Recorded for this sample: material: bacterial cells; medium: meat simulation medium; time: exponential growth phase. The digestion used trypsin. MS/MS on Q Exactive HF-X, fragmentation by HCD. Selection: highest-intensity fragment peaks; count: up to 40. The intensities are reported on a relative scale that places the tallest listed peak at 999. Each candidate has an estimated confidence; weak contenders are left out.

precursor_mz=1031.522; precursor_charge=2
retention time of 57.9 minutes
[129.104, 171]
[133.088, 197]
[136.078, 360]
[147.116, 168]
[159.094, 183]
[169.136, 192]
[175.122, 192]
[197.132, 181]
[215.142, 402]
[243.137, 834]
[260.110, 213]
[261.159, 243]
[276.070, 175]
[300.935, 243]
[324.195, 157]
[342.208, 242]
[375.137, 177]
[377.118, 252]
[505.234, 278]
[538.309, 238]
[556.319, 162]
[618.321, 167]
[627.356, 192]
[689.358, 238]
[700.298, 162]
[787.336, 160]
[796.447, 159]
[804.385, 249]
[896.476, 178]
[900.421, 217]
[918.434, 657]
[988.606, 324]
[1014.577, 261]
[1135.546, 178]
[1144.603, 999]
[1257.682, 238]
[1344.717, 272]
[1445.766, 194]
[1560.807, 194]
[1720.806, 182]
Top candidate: ELVC[Carbamidomethyl]DTSIILNDALDENK
Probability: 99%
Mods: carbamidomethylation on C4
Chemical formula: C86H144N22O34S
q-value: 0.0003
Protein match: Adenylosuccinate synthetase (purA, A0A1D2LGJ9)
Residues: 198-215
Organism: Brochothrix thermosphacta
Observed mass: 2061.029 Da
Residues whose order the peaks leave open: E1-L2, D15-E16
Identified fragments: 147.116 (y1), 261.159 (y2), 505.234 (y4), 618.321 (y5), 689.358 (y6), 804.385 (y7), 1257.682 (y11), 1344.717 (y12), 1445.766 (y13), 1560.807 (y14), 1720.806 (y15), 243.137 (b2), 342.208 (b3), 918.434 (b8), 1144.603 (b10), 129.104 (y1-H2O), 324.195 (b3-H2O), 700.298 (b6-H2O), 787.336 (b7-H2O), 900.421 (b8-H2O), 215.142 (a2), 260.110 (internal VC[Carbamidomethyl]), 276.070 (internal C[Carbamidomethyl]D), 375.137 (internal VC[Carbamidomethyl]D), 377.118 (internal C[Carbamidomethyl]DT)